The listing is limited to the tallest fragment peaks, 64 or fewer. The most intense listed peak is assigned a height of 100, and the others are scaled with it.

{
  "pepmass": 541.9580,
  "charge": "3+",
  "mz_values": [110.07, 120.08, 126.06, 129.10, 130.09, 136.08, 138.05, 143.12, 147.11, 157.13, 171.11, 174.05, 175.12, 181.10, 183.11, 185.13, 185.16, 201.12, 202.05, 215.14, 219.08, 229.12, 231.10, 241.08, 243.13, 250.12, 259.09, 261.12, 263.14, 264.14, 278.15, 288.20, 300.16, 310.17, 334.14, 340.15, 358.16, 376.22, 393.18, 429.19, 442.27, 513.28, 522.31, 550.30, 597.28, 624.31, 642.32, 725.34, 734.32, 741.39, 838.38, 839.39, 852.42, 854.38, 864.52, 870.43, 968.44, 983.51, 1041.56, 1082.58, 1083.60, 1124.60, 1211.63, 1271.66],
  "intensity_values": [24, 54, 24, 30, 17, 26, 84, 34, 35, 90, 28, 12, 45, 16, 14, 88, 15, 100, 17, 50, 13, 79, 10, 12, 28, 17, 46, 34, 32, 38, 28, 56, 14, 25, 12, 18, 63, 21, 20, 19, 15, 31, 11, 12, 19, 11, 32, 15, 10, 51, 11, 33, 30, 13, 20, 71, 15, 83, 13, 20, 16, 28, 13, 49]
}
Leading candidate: IAVEEVIEVEHTGAK
Probability: 99%
Precursor mass error: +0.4 ppm
Intensity explained: 43%
Cleavage: one end was not made by the enzyme
Fragment matches:
110.07	immonium H
129.10	y1-18
130.09	y1-17
147.11	y1
157.13	a2
185.13	b2
201.12	y2-17
300.16	int(AVE)
340.15	int(VEE-18)
358.16	int(VEE)
376.22	y4
429.19	int(AVEE)
513.28	y5
624.31	y6-18
642.32	y6
741.39	y7
852.42	y8-18
870.43	y8
983.51	y9
1082.58	y10
1211.63	y11

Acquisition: The study's record names Spodoptera frugiperda and Trichoplusia ni. Sample details: strain: Sf21; material: cells; extract: tryptic peptides, high pH reversed-phase prefractionated; method: MaxQuant Andromeda peak list, HCD FTMS. Cleaved with trypsin. Note that fragments of known charge are reported as if singly charged.